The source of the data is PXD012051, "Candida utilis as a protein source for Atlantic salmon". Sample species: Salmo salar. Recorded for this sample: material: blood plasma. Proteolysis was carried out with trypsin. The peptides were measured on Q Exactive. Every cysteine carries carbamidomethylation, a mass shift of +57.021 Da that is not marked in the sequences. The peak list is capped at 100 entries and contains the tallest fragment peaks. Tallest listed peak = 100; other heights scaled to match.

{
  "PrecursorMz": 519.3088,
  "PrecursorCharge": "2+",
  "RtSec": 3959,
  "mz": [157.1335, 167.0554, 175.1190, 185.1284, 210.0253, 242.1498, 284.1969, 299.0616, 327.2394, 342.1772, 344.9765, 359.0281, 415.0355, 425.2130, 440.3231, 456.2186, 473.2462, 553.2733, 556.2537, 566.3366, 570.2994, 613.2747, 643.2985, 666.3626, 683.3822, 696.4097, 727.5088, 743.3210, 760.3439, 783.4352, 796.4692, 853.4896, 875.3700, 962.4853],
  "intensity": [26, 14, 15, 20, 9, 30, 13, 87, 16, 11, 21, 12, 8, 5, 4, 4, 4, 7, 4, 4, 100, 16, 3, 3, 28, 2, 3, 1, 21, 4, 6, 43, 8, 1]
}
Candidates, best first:
#1 ALGLLPNPSR (0.99)
Molecular formula: C46H80N14O13 | Share of listed intensity explained: 56% | Bond coverage: 6 of 9 | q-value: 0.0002 | Organism: Salmo salar | Peptide ends: one end was not made by the enzyme
Peak identities: a2 = 157.1335, y1 = 175.1190, b2 = 185.1284, b3 = 242.1498, int LGL = 284.1969, y3-NH3 = 342.1772, y4-NH3 = 456.2186, y4 = 473.2462, y5-NH3 = 553.2733, y5 = 570.2994, y6-NH3 = 666.3626, y6 = 683.3822, y7 = 796.4692, y8 = 853.4896